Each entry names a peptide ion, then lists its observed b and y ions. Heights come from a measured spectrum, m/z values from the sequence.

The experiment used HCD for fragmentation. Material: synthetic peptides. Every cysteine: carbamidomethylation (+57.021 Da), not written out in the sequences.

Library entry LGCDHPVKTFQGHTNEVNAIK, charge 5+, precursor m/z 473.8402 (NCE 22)
607.9494; 1000 b16^3
594.9881; 770 y16^3
445.2769; 708 y4
147.1128; 536 y1
171.1128; 436 b2
493.2383; 326 b13^3
454.2263; 223 b8^2
673.3879; 220 y6
292.1183; 217 b5^2
544.3453; 198 y5
702.6656; 171 b19^3
444.7429; 161 y8^2
453.2335; 147 y12^3
605.8124; 145 y11^2
583.2293; 138 b5
331.2340; 133 y3
564.9352; 131 b15^3
260.1969; 120 y2
787.4308; 109 y7
404.2107; 88 y11^3

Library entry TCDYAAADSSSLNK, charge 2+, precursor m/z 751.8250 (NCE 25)
892.4371; 1000 y9
377.1125; 801 b3
963.4742; 768 y10
821.4000; 737 y8
262.0856; 733 b2
1241.5645; 701 y12
750.3629; 430 y7
1126.5375; 320 y11
611.2130; 317 b5
540.1759; 302 b4
635.3359; 231 y6
682.2501; 184 b6
261.1557; 155 y2
701.3012; 105 y13^2
461.2718; 95 y4
753.2872; 92 b7
548.3038; 89 y5
374.2398; 57 y3
147.1128; 54 y1
868.3141; 49 b8
955.3462; 21 b9
1356.5372; 12 b13
1401.5951; 8 y13
1129.4103; 7 b11
563.7724; 7 y11^2
1042.3782; 6 b10
482.2407; 4 y10^2

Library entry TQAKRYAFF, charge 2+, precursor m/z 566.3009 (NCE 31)
902.4883; 1000 y7
230.1135; 425 b2
831.4512; 263 y6
166.0863; 205 y1
313.1547; 185 y2
483.7614; 182 b8^2
819.4471; 171 b7
703.3562; 158 y5
966.5156; 89 b8
451.7478; 77 y7^2
515.7771; 74 y8^2
410.2272; 74 b7^2
301.1506; 71 b3
748.4100; 39 b6
585.3467; 33 b5

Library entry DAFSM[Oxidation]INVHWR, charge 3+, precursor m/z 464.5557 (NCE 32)
498.2572; 1000 y3
711.3685; 982 y5
824.4526; 836 y6
529.7637; 626 y8^2
361.1983; 570 y2
187.0713; 553 b2
597.3256; 398 y4
486.2476; 357 y7^2
175.1190; 309 y1
412.7299; 263 y6^2
603.2979; 136 y9^2
356.1879; 106 y5^2
971.4880; 68 y7
249.6322; 38 y3^2
334.1397; 35 b3
299.1664; 33 y4^2
1058.5200; 31 y8

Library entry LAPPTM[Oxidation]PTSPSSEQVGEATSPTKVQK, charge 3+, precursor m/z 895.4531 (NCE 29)
1145.6161; 1000 y11
888.5149; 580 y8
700.4352; 533 y6
959.5520; 431 y9
1029.5211; 422 y20^2
787.4672; 380 y7
573.3117; 286 y11^2
627.3171; 259 b6
1244.6844; 253 y12
622.8459; 240 y12^2
1088.5946; 176 y10
374.2398; 174 y3
480.2797; 156 y9^2
480.2816; 156 b5
275.1714; 153 y2
1202.0890; 153 y23^2
147.1128; 146 y1
185.1284; 145 b2
886.9549; 142 y17^2
1250.6155; 98 y24^2
1103.0388; 83 y21^2
686.8752; 82 y13^2
444.7611; 75 y8^2
502.3347; 65 y4
282.1812; 59 b3
350.7213; 47 y6^2
930.4709; 46 y18^2
394.2372; 42 y7^2
544.8010; 39 y10^2

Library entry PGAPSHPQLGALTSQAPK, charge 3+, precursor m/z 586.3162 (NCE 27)
830.4443; 1000 y17^2
605.8431; 625 y12^2
766.4150; 592 y15^2
547.2623; 311 b6
226.1186; 302 b3
872.4836; 259 y9
801.9335; 241 y16^2
244.1656; 234 y2
386.6905; 203 b8^2
985.5677; 189 y10
155.0815; 153 b2
1210.6790; 149 y12
631.3409; 130 y6
507.2618; 104 b11^2
443.2325; 102 b9^2
744.4250; 74 y7
563.8038; 68 b12^2
721.8730; 67 b15^2
471.7432; 63 b10^2
530.2933; 61 y5
757.3915; 60 b16^2
815.4622; 55 y8
274.1348; 55 b6^2
315.2027; 48 y3
1013.5163; 47 b11
674.3726; 42 y13^2
717.8886; 17 y14^2
147.1128; 15 y1
772.3737; 15 b8

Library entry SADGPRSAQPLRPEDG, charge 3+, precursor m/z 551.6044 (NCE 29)
747.8684; 1000 y14^2
783.3870; 979 y15^2
783.3995; 979 y7
690.3549; 673 y13^2
159.0764; 405 b2
392.2034; 325 y7^2
742.3478; 213 b8
661.8442; 159 y12^2
870.4064; 154 b9
274.1034; 93 b3
686.3468; 82 y6
435.7068; 79 b9^2
573.2627; 66 y5
417.1616; 45 y4
731.8735; 38 b14^2
371.6776; 38 b8^2
789.3870; 37 b15^2
584.2787; 34 b6
618.8258; 28 b12^2
191.0663; 24 y2
331.1248; 23 b4
671.3107; 17 b7
911.4581; 16 y8
287.1350; 9 y5^2
484.2332; 8 b10^2
292.6430; 7 b6^2
613.3178; 6 y11^2
336.1590; 4 b7^2
982.4952; 4 y9